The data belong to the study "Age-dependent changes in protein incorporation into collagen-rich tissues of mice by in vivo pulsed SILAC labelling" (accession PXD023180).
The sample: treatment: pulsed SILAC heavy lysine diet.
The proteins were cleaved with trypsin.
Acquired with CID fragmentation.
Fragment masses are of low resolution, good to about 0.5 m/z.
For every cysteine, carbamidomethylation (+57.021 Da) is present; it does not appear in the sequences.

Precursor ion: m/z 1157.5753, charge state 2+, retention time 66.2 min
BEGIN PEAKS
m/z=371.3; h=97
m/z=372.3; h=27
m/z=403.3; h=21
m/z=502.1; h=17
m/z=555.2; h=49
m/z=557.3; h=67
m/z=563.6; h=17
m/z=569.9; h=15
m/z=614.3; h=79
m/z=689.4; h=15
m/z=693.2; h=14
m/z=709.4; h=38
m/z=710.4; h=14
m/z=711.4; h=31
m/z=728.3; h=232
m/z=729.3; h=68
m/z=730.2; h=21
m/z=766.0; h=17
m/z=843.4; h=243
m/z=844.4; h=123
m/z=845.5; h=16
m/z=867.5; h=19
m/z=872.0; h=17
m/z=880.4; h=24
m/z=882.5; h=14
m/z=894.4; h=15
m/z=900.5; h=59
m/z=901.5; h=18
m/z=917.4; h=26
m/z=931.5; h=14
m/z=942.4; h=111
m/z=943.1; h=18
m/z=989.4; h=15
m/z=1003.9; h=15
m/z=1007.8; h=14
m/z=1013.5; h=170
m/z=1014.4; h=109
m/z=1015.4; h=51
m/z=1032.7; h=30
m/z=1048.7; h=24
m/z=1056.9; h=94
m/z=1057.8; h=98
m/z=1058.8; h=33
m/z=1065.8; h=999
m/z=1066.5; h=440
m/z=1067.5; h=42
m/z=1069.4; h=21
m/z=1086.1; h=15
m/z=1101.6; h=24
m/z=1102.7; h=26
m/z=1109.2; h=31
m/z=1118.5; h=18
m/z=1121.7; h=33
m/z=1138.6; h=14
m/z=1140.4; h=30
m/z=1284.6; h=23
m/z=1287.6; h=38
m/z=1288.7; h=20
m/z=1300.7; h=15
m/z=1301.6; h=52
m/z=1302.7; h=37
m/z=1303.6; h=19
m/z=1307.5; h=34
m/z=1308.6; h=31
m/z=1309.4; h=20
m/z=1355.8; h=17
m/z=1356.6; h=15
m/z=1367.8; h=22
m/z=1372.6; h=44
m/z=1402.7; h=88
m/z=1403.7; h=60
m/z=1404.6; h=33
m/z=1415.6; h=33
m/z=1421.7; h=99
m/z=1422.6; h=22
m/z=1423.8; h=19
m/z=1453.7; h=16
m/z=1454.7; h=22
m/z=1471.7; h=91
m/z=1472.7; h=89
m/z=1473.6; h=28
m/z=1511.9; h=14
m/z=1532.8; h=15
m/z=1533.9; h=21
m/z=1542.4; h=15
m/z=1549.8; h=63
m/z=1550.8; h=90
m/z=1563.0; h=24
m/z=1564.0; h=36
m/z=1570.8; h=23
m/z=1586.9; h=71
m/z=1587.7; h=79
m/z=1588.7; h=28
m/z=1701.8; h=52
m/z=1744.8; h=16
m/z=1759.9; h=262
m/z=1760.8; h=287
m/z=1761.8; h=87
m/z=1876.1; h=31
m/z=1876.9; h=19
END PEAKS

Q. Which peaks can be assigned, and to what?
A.
mz,ion
403.3,y3+ +LDR
557.3,y5+ +PG
614.3,y6+ +G
728.3,y7+ +N
843.4,y8+ +D
942.4,y9+ +V
1013.5,y10+ +A
1307.5,y12+ +FF
1421.7,y13+ +N
1549.8,y14+ +Q
1759.9,y16+ +PI
880.4,y16++
1065.8,y20++
555.2,b6+
1301.6,b12+
1372.6,b13+ +A
1471.7,b14+ +V
1586.9,b15+ +D
1284.6,b12-NH3+
1453.7,b14-H2O+
1454.7,b14-NH3+
729.3,y7+ isotope
844.4,y8+ isotope
1014.4,y10+ isotope
1302.7,b12+ isotope
1308.6,y12+ isotope
1422.6,y13+ isotope
1472.7,b14+ isotope
1587.7,b15+ isotope
1760.8,y16+ isotope

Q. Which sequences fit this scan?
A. {"LAPGTDPIQNFFAVDNGPGLDR": "almost certain"}

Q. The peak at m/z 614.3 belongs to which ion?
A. The peak at m/z 614.3 comes from y6+, that is, the last 6 residues (GPGLDR), charge 1+.

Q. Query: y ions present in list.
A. y3, y5, y6, y7, y8, y9, y10, y12, y13, y14, y16 and y20.

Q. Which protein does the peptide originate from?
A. Collagen alpha-1(VII) chain (Col7a1, Q63870), residues 1204 to 1225.

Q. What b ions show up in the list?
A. b6, b12, b13, b14 and b15.